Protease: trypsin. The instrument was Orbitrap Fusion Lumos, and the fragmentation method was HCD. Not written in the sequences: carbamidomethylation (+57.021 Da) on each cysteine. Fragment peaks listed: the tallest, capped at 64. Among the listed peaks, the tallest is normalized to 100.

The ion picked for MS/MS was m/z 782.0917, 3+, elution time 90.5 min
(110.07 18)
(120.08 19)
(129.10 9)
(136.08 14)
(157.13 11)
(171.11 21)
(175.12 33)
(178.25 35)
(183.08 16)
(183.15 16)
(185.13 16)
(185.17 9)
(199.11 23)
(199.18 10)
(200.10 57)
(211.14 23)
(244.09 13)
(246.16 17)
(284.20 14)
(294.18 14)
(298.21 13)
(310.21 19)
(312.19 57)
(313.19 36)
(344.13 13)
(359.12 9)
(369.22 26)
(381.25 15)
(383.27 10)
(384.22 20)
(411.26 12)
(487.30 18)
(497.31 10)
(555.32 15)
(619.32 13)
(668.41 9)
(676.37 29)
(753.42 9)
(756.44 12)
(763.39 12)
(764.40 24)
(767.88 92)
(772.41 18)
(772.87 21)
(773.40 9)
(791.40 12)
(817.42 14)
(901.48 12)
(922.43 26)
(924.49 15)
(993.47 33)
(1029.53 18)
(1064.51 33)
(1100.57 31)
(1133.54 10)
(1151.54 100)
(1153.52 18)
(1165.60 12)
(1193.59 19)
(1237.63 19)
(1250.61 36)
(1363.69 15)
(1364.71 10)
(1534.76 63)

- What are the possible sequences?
  AQIAIITVPAEHAQEVADQLAR
Estimated confidence: very strong, 99%

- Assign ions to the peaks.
  * 110.07 = imm(H)
* 175.12 = y1
* 183.08 = b2-NH3
* 200.10 = b2
* 246.16 = y2
* 298.21 = internal IAI
* 313.19 = b3
* 384.22 = b4
* 411.26 = internal ITVP
* 487.30 = y4
* 497.31 = b5
* 619.32 = y11 2+
* 767.88 = y14 2+
* 817.42 = y15 2+
* 901.48 = y8
* 924.49 = y17 2+
* 1029.53 = y9
* 1100.57 = y10
* 1237.63 = y11
* 1534.76 = y14

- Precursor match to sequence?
  m/z calculated: 782.0922. Resulting error: -0.6 ppm.